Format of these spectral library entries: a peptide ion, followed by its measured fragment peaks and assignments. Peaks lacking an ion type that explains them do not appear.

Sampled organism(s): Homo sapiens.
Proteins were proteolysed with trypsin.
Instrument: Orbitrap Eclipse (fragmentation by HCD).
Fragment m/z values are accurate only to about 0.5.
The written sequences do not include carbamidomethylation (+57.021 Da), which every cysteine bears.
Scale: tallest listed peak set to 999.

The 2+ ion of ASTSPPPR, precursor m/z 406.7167
[
70.13(573) imm(P)
141.07(339) b2-H2O
159.09(334) b2
175.18(272) y1
254.20(230) y2-H2O
272.06(403) y2
369.19(156) y3
553.26(536) y5
554.31(221) y5 isotope
654.41(999) y6
655.41(184) y6 isotope
]
ID confidence: 95%

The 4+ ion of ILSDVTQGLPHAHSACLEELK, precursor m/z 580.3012
[
129.01(196) y1-H2O
199.22(999) a2
227.12(236) b2
260.23(175) y2
518.15(200) y4
629.21(191) b6
647.84(281) y11^2+
696.40(526) y12^2+
755.36(155) b15-H2O^2+
757.51(202) b7
781.61(603) y14^2+
896.10(832) y16^2+
949.55(232) y8
1086.51(160) y9
]
ID confidence: 99%

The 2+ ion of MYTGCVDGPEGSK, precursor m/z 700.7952
[
129.07(81) y1-H2O
136.08(203) imm(Y)
147.19(95) y1
267.11(999) a2
291.12(157) y3
295.16(320) b2
396.20(162) b3
517.21(91) y5
553.97(90) y11^2+
556.30(71) y6-H2O
574.29(470) y6
575.17(112) y6 isotope
635.57(94) y12^2+
671.32(107) y7-H2O
689.33(360) y7
690.33(134) y7 isotope
691.61(434) parent-H2O^2+
788.44(332) y8
789.36(191) y8 isotope
948.37(181) y9
1005.49(437) y10
1006.54(234) y10 isotope
1106.51(456) y11
1107.57(333) y11 isotope
]
ID confidence: 99%